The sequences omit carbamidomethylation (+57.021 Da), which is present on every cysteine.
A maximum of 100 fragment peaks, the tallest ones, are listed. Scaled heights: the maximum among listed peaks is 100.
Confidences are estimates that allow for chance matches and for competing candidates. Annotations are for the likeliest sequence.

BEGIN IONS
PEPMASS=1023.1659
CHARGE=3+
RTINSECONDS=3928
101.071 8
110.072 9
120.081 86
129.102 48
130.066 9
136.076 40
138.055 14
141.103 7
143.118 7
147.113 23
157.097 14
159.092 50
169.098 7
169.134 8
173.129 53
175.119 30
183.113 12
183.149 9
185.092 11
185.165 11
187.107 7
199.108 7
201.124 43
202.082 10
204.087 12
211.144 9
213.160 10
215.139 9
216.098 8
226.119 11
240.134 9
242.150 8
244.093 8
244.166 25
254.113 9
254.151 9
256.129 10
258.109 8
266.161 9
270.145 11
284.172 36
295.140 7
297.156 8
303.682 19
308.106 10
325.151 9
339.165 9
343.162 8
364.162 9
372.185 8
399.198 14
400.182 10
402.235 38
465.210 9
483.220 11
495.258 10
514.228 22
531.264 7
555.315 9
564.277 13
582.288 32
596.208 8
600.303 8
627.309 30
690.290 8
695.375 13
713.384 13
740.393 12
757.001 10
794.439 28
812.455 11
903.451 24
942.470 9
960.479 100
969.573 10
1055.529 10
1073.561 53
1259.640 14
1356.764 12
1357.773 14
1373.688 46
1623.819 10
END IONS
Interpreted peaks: {"110.072": "imm. H", "120.081": "imm. F", "129.102": "y1-H2O", "136.076": "imm. Y", "147.113": "y1", "157.097": "int(PS-CO)", "159.092": "imm. W", "173.129": "int(TV-CO)", "183.113": "int(TV-H2O)", "185.092": "int(PS)", "185.165": "int(VL-CO)", "201.124": "int(TV)", "202.082": "int(NS)", "213.160": "int(VL)", "256.129": "b3", "266.161": "y2-H2O", "284.172": "y2", "308.106": "int(FC)", "325.151": "b4-H2O", "343.162": "b4", "372.185": "a5", "399.198": "y3", "400.182": "b5", "483.220": "b6-H2O", "514.228": "y4", "555.315": "int(PSGTVL)", "582.288": "b7-H2O", "600.303": "b7", "627.309": "y5", "695.375": "b8-H2O", "713.384": "b8", "740.393": "y6", "794.439": "b9-H2O", "812.455": "b9", "903.451": "y7", "942.470": "y8-H2O", "960.479": "y8", "1073.561": "y9", "1259.640": "y10", "1373.688": "y11"}
Sequence: TGPSGTVLVFCNSSSTVNWLGYILDDHK (99%)
PTMs: only the fixed ones
Calculated monoisotopic mass: 3066.4757 Da
Precursor error: +0.1 ppm
Explained intensity: 68%
Species: Homo sapiens
Residues whose order the peaks leave open: T1-P3, T6-V7, F10-V17

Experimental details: Sample details: material: SDS-PAGE gel band of immunoprecipitate; treatment: immunoprecipitation with monoclonal antibody; extract: antibody pull-down, in-gel digest. The digest was prepared with trypsin. The technique used to fragment the peptides was HCD.